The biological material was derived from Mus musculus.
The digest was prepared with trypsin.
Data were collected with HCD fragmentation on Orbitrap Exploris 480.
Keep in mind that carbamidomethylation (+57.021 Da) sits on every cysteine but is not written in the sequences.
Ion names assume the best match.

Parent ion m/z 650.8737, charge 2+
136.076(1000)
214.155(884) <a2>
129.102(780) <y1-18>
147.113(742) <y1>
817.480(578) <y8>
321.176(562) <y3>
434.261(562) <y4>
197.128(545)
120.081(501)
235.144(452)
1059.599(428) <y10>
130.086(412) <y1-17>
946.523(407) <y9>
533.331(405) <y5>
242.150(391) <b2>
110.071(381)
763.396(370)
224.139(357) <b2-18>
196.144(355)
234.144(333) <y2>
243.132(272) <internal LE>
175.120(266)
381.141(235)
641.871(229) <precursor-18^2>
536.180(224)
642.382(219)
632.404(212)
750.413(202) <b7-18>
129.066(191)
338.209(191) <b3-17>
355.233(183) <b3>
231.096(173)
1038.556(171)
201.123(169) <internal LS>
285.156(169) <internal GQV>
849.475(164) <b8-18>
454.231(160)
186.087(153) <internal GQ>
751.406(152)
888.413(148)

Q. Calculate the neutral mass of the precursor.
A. Multiplying (m/z − 1.00728) by 2 gives a neutral mass of 1299.733 Da.

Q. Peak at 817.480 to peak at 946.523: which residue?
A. That is a gap of 129.043, so it matches glutamate (E) (residue mass 129.043).

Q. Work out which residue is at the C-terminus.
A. Lysine, K.

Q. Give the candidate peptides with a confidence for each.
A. QLLEGQVVLSSK
Confidence in the match: 99%

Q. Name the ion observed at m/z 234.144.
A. That peak, m/z 234.144, is y2: the last 2 residues (SK), charge 1+.

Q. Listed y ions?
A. y1, y2, y3, y4, y5, y8, y9 and y10.

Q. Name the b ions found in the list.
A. b2 and b3.